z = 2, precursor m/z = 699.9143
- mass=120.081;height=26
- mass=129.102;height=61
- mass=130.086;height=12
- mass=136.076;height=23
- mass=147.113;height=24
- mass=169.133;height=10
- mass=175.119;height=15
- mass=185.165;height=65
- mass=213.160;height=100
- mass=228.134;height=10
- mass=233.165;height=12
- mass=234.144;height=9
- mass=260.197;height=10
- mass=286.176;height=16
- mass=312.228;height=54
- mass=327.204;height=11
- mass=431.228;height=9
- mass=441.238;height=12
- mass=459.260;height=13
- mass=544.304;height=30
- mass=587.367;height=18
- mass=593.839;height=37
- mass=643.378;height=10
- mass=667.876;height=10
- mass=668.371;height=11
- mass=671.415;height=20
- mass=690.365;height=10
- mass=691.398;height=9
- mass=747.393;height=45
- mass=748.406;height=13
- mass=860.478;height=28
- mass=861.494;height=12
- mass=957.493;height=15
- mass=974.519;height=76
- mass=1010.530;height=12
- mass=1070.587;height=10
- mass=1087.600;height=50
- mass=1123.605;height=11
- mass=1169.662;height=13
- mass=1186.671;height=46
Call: IVVLNLC[+57.0215]GNRLK
How sure: very high, 99%
Other contenders: none found
PTMs: carbamidomethylation on C7 | Molecular formula: C61H111N19O16S | Theoretical neutral mass: 1397.8177 Da | Intensity explained: 73% | Cleavages seen: 9 of 11 | Residues whose order the peaks leave open: G8-R10
Identified fragments:
* 129.102 = y1-H2O
* 130.086 = y1-NH3
* 147.113 = y1
* 185.165 = a2
* 213.160 = b2
* 228.134 = internal LN
* 260.197 = y2
* 312.228 = b3
* 327.204 = internal VLN
* 544.304 = y9++
* 587.367 = y5
* 593.839 = y10++
* 643.378 = y11++
* 691.398 = p-NH3++
* 747.393 = y6
* 860.478 = y7
* 957.493 = y8-NH3
* 974.519 = y8
* 1087.600 = y9
* 1186.671 = y10

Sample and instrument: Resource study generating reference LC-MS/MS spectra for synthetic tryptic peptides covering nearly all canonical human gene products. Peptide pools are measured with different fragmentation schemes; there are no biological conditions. Recorded for this sample: run type: standard. Fragmentation used: HCD. No biological sample was used; the peptides were synthesised.